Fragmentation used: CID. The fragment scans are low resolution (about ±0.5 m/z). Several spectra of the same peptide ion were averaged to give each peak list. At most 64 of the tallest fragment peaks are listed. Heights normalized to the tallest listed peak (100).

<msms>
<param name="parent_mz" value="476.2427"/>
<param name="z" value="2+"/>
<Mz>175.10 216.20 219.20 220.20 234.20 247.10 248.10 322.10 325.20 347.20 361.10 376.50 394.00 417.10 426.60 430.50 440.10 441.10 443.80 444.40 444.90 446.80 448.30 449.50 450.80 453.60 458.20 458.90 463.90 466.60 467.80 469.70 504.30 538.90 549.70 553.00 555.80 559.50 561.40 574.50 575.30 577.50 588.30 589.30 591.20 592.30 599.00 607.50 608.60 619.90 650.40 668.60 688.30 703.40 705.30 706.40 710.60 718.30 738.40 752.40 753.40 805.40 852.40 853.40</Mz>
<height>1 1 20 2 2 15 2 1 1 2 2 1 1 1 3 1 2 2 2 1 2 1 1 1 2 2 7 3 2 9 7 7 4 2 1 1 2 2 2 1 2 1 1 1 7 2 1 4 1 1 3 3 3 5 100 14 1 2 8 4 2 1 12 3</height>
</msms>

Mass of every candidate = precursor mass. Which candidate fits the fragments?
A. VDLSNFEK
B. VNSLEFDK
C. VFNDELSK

C; VFNDELSK.

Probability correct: 0.99
Fragment matches: a2 219.20, y2 234.20, b2 247.10, y3 347.20, y7++ 426.60, y5 591.20, y5 M+1 592.30, y6-NH3 688.30, y6 705.30, y6 M+1 706.40, y7 852.40, y7 M+1 853.40